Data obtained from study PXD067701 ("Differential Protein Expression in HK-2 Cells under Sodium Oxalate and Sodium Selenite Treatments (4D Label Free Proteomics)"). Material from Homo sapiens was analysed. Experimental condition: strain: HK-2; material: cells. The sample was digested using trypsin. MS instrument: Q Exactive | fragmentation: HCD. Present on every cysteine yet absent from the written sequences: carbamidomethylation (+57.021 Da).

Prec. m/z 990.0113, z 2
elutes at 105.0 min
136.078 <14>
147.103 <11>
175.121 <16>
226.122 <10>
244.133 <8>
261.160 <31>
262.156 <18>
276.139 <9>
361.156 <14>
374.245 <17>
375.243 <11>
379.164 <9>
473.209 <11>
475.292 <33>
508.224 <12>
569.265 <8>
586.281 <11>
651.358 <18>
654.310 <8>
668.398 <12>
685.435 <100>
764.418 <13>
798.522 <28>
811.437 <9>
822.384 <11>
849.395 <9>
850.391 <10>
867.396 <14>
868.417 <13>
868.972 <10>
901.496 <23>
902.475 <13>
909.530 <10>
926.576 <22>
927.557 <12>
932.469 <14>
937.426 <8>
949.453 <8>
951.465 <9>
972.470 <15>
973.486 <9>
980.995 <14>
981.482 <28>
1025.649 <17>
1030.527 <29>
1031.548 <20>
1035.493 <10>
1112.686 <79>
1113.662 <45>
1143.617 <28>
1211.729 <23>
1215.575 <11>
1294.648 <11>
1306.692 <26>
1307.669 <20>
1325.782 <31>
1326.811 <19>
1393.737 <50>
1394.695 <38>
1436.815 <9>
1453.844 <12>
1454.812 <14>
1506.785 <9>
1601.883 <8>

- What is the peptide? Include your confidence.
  {"DKDNLSYIEHIFEISR": "99%"}

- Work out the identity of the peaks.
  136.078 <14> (imm. Y)
147.103 <11> (unknown)
175.121 <16> (y1)
226.122 <10> (b2-18)
244.133 <8> (b2)
261.160 <31> (unknown)
262.156 <18> (y2)
276.139 <9> (unknown)
361.156 <14> (unknown)
374.245 <17> (unknown)
375.243 <11> (y3)
379.164 <9> (unknown)
473.209 <11> (b4)
475.292 <33> (unknown)
508.224 <12> (unknown)
569.265 <8> (b5-17)
586.281 <11> (b5)
651.358 <18> (y5)
654.310 <8> (unknown)
668.398 <12> (unknown)
685.435 <100> (unknown)
764.418 <13> (y6)
798.522 <28> (unknown)
811.437 <9> (unknown)
822.384 <11> (unknown)
849.395 <9> (unknown)
850.391 <10> (unknown)
867.396 <14> (unknown)
868.417 <13> (unknown)
868.972 <10> (unknown)
901.496 <23> (y7)
902.475 <13> (unknown)
909.530 <10> (unknown)
926.576 <22> (unknown)
927.557 <12> (unknown)
932.469 <14> (y15^2)
937.426 <8> (unknown)
949.453 <8> (b8)
951.465 <9> (unknown)
972.470 <15> (unknown)
973.486 <9> (unknown)
980.995 <14> (precursor-18^2)
981.482 <28> (precursor-17^2)
1025.649 <17> (unknown)
1030.527 <29> (y8)
1031.548 <20> (unknown)
1035.493 <10> (unknown)
1112.686 <79> (unknown)
1113.662 <45> (unknown)
1143.617 <28> (y9)
1211.729 <23> (unknown)
1215.575 <11> (b10)
1294.648 <11> (unknown)
1306.692 <26> (y10)
1307.669 <20> (unknown)
1325.782 <31> (unknown)
1326.811 <19> (unknown)
1393.737 <50> (y11)
1394.695 <38> (unknown)
1436.815 <9> (unknown)
1453.844 <12> (unknown)
1454.812 <14> (unknown)
1506.785 <9> (y12)
1601.883 <8> (unknown)